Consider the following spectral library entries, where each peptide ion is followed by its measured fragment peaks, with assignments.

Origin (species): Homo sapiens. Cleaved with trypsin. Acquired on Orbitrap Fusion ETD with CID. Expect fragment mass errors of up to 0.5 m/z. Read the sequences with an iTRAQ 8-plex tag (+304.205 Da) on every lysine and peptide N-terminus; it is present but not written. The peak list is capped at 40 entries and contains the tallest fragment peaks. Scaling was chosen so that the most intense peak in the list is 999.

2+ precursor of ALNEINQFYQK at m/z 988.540
451.4 81 y1
489.4 93 b2
628.4 81
732.5 123 b4
742.5 89 y3
770.4 119
824.5 91
845.5 134 b5
853.4 81
857.1 114
857.8 177
873.5 116
883.6 107
884.6 265
885.5 124
889.6 94 y4
944.5 93
952.5 101
953.5 139
969.6 232
970.5 999
971.1 116
971.5 424
979.5 102 p-H2O++
980.1 281
980.6 121
1087.6 111 b7
1131.6 131 y6
1234.7 98 b8
1235.7 83 b8 isotope
1244.7 84 y7
1397.8 85 b9
1487.9 102 y9
1525.9 100 b10
1600.9 76 y10
1601.9 106
1671.9 248
1673.0 234
1758.0 143
1758.9 95
Probability: 0.90

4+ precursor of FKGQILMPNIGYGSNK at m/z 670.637
348.3 202
451.3 139 y1
465.2 103 y6++
485.3 101
492.3 169
517.3 431
518.3 380
535.2 786 b4++
536.3 468
565.4 113 y2
566.3 307
567.3 219
584.2 94
584.7 167
603.4 233
603.7 172
604.1 108
652.3 999 y3
652.9 94
653.3 672
657.8 149
658.5 94
660.9 183
661.4 335
661.9 621
662.4 292
709.5 195 y4
714.0 240 b7++
714.4 174
754.9 110
792.4 98
819.4 113
820.0 152 b9++
837.4 114
876.1 120 b10++
876.6 101
904.5 374 b11++
905.0 290
905.5 168
987.1 95
Probability: 0.99

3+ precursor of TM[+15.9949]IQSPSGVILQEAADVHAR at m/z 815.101
482.3 84 y4
486.3 95
596.5 103
597.4 161 y5
611.3 109
650.4 91 y6-H2O
651.4 97 y6-NH3
652.4 121 y12-H2O++
653.5 67
668.3 118 y6
680.4 64
692.4 83
694.4 103
694.9 86
699.5 108
700.4 174
710.5 258
711.5 270
712.4 61
734.5 81
735.5 69
739.5 135 y7
755.4 81
779.5 74 b12-H2O++
793.9 196
794.5 191 b4
796.5 899
797.4 999
798.4 82
805.4 122
805.9 105
806.4 110
806.9 61
853.0 67 b13++
868.5 112 y8
881.4 76 b5
996.5 129 y9
1109.6 73 y10
1221.7 94 b9
1222.7 67
Probability: 0.99

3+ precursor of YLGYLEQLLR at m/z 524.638
175.1 72 y1
250.2 202
251.2 161
288.2 213 y2
338.4 73
359.2 99
386.2 85 y6++
387.3 105
401.3 180 y3
404.3 96
425.2 88
426.3 153
443.8 96
457.8 316 b5++
458.3 138
478.1 98
479.2 84
496.4 180 y8++
506.3 158
507.3 187
508.2 76
513.0 70
514.8 398
515.3 999
515.8 622
516.3 322
516.8 60
529.4 91 y4
581.3 130 b2
638.4 84 b3
642.8 278 b8++
643.4 202
643.9 92
658.4 244 y5
659.4 60 y5 isotope
699.4 277 b9++
699.9 189
700.4 66
771.5 140 y6
801.4 67 b4
Probability: 0.99